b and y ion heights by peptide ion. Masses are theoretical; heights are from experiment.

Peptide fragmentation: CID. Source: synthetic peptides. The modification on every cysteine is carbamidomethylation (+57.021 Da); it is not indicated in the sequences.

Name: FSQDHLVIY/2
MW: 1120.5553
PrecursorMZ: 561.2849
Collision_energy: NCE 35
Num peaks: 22
182.081 176 y(1)
235.108 13 b(2)
295.165 529 y(2)
322.692 1 y(5)++
363.166 4 b(3)
364.672 3 b(6)++
380.205 4 y(6)++
394.234 7 y(3)
414.206 65 b(7)++
444.235 9 y(7)++
470.748 276 b(8)++
478.193 15 b(4)
487.751 4 y(8)++
507.318 10 y(4)
615.252 17 b(5)
644.377 8 y(5)
728.336 44 b(6)
759.404 10 y(6)
827.405 999 b(7)
887.462 21 y(7)
940.489 529 b(8)
974.494 6 y(8)

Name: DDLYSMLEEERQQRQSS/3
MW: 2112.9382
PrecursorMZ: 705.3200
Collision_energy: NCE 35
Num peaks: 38
231.061 23 b(2)
239.124 2 y(4)++
303.154 3 y(5)++
321.140 5 y(3)
344.145 116 b(3)
367.183 4 y(6)++
445.234 26 y(7)++
477.242 14 y(4)
507.209 83 b(4)
509.755 29 y(8)++
574.276 42 y(9)++
594.241 70 b(5)
605.300 15 y(5)
638.797 102 y(10)++
691.301 43 b(11)++
695.339 55 y(11)++
725.281 21 b(6)
733.359 16 y(6)
755.330 16 b(12)++
760.860 99 y(12)++
804.376 993 y(13)++
819.359 32 b(13)++
838.365 30 b(7)
885.907 999 y(14)++
889.460 9 y(7)
897.410 23 b(14)++
942.449 364 y(15)++
961.439 73 b(15)++
967.408 16 b(8)
999.963 4 y(16)++
1004.955 53 b(16)++
1018.502 4 y(8)
1096.450 7 b(9)
1147.545 2 y(9)
1225.493 4 b(10)
1276.588 1 y(10)
1381.594 1 b(11)
1509.653 1 b(12)

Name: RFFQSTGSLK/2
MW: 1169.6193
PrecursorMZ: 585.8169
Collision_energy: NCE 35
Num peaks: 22
253.153 4 y(5)++
260.197 158 y(2)
304.177 44 b(2)
347.229 70 y(3)
384.195 21 b(6)++
404.250 143 y(4)
434.232 30 y(8)++
451.245 127 b(3)
456.222 60 b(8)++
505.298 117 y(5)
507.766 46 y(9)++
512.764 33 b(9)++
579.304 244 b(4)
592.330 84 y(6)
666.336 170 b(5)
720.389 55 y(7)
767.383 204 b(6)
824.405 271 b(7)
867.457 103 y(8)
911.437 749 b(8)
1014.525 129 y(9)
1024.521 999 b(9)

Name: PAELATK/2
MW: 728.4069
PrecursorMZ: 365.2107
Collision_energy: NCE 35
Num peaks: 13
147.113 335 y(1)
169.097 364 b(2)
248.160 99 y(2)
281.166 27 y(5)++
298.140 276 b(3)
316.684 61 y(6)++
319.198 158 y(3)
411.224 133 b(4)
432.282 224 y(4)
482.261 362 b(5)
561.324 768 y(5)
583.309 308 b(6)
632.361 999 y(6)

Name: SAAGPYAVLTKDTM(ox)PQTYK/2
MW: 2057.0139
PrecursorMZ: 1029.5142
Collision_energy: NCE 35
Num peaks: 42
310.176 65 y(2)
411.224 67 y(3)
530.295 27 b(11)++
539.282 25 y(4)
547.251 29 b(6)
564.274 14 y(9)++
587.809 37 b(12)++
618.288 190 b(7)
636.335 765 y(5)
638.333 23 b(13)++
671.340 37 y(11)++
717.357 127 b(8)
720.874 34 y(12)++
756.392 77 y(13)++
760.377 30 b(15)++
783.371 130 y(6)
824.406 32 b(16)++
830.441 100 b(9)
874.930 41 b(17)++
884.418 476 y(7)
886.450 334 y(15)++
914.961 314 y(16)++
931.488 147 b(10)
950.480 505 y(17)++
956.461 230 b(18)++
985.998 288 y(18)++
999.445 999 y(8)
1059.583 104 b(11)
1127.540 302 y(9)
1174.610 526 b(12)
1228.588 604 y(10)
1275.658 106 b(13)
1341.672 639 y(11)
1422.693 528 b(14)
1440.740 374 y(12)
1511.777 84 y(13)
1519.746 4 b(15)
1647.805 71 b(16)
1674.841 12 y(14)
1748.852 39 b(17)
1771.894 13 y(15)
1899.952 5 y(17)

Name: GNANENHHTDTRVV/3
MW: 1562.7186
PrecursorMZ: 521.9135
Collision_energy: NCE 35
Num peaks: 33
172.072 107 b(2)
187.132 1 y(3)++
217.155 9 y(2)
243.109 64 b(3)
295.169 47 y(5)++
345.693 18 y(6)++
357.152 14 b(4)
369.152 2 b(7)++
373.256 8 y(3)
414.222 82 y(7)++
437.681 57 b(8)++
474.303 316 y(4)
486.194 79 b(5)
488.205 34 b(9)++
539.773 220 y(9)++
545.719 120 b(10)++
589.330 97 y(5)
596.242 144 b(11)++
600.237 8 b(6)
604.294 188 y(10)++
661.316 519 y(11)++
674.293 9 b(12)++
690.378 114 y(6)
696.834 999 y(12)++
723.827 6 b(13)++
737.296 20 b(7)
753.856 4 y(13)++
827.437 44 y(7)
874.355 12 b(8)
964.496 5 y(8)
975.403 1 b(9)
1078.539 1 y(9)
1090.430 1 b(10)

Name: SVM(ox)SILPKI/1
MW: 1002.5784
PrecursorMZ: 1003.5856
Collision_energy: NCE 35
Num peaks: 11
334.143 106 b(3)
357.250 886 y(3)
421.175 141 b(4)
470.334 999 y(4)
534.259 360 b(5)
583.418 518 y(5)
647.343 550 b(6)
670.450 243 y(6)
744.396 92 b(7)
817.485 243 y(7)
872.491 127 b(8)

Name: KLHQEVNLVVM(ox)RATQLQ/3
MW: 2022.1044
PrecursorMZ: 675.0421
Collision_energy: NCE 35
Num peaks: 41
242.186 7 b(2)
254.156 1 b(4)++
260.160 87 y(2)
318.677 1 b(5)++
368.211 2 b(6)++
379.245 1 b(3)
388.219 22 y(3)
425.233 3 b(7)++
432.224 4 y(7)++
481.758 38 y(8)++
481.775 38 b(8)++
489.267 24 y(4)
507.304 6 b(4)
531.292 81 y(9)++
531.309 81 b(9)++
560.304 20 y(5)
580.843 37 b(10)++
587.834 16 y(10)++
636.346 13 b(5)
644.856 13 y(11)++
654.361 38 b(11)++
694.390 1 y(12)++
716.405 8 y(6)
732.411 51 b(12)++
735.415 6 b(6)
767.930 120 b(13)++
822.941 6 y(14)++
849.458 8 b(7)
863.440 22 y(7)
882.483 999 b(15)++
891.470 17 y(15)++
939.025 743 b(16)++
948.012 32 y(16)++
962.509 31 y(8)
962.542 31 b(8)
1061.577 11 y(9)
1061.610 11 b(9)
1160.679 2 b(10)
1174.661 1 y(10)
1288.704 1 y(11)
1307.714 1 b(11)